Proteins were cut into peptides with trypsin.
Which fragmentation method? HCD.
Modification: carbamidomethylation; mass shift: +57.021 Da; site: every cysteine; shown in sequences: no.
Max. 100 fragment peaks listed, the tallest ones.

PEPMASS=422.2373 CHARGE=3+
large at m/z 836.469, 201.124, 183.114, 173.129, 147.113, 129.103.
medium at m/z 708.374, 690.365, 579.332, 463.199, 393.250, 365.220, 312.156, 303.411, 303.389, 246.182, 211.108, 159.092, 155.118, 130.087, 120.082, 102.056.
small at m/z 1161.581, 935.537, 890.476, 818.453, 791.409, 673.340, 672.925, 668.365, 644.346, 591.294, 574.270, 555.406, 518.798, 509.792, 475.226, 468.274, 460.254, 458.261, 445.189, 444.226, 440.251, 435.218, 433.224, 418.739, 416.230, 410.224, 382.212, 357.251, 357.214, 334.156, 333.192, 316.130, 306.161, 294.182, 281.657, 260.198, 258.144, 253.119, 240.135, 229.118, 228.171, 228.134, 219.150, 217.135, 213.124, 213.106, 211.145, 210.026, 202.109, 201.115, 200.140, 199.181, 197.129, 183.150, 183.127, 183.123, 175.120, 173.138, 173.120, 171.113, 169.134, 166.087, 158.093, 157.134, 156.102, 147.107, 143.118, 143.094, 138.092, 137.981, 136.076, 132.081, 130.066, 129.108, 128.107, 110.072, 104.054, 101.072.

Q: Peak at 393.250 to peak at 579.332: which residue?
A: The gap equals 186.082 and corresponds to tryptophan (W), which has a residue mass of 186.079.

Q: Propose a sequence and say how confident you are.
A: EVTVKEWFVK
Estimated probability: 99%

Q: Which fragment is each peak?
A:
147.113	y1 +K
246.182	y2 +V
393.250	y3 +F
197.129	y3(2+)
579.332	y4 +W
708.374	y5 +E
836.469	y6 +K
418.739	y6(2+)
935.537	y7 +V
468.274	y7(2+)
518.798	y8(2+) +T
229.118	b2 +EV
129.103	y1-H2O
130.087	y1-NH3
228.171	y2-H2O
281.657	y4-NH3(2+)
690.365	y5-H2O
818.453	y6-H2O
410.224	y6-NH3(2+)
509.792	y8-H2O(2+)
211.108	b2-H2O
312.156	b3-H2O
668.365	b6-H2O
102.056	a1
201.124	a2
416.230	prec-H2O(3+)
240.135	internal-KE-H2O
258.144	internal-KE
306.161	internal-WF-CO
316.130	internal-EW
334.156	internal-WF
357.214	internal-VKE
433.224	internal-WFV
444.226	internal-KEW
445.189	internal-EWF-H2O
458.261	internal-TVKE
463.199	internal-EWF
591.294	internal-KEWF
120.082	immonium F
159.092	immonium W

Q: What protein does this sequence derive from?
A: Dihydrolipoamide acetyltransferase component of pyruvate dehydrogenase complex (Dbct, Q9VXY3), residues 52 to 61.

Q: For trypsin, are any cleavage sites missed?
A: Cleavage did not occur after K5; the total is 1.

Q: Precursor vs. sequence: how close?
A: The expected m/z is 422.2361, making the error +3.0 ppm.

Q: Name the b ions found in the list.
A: b2.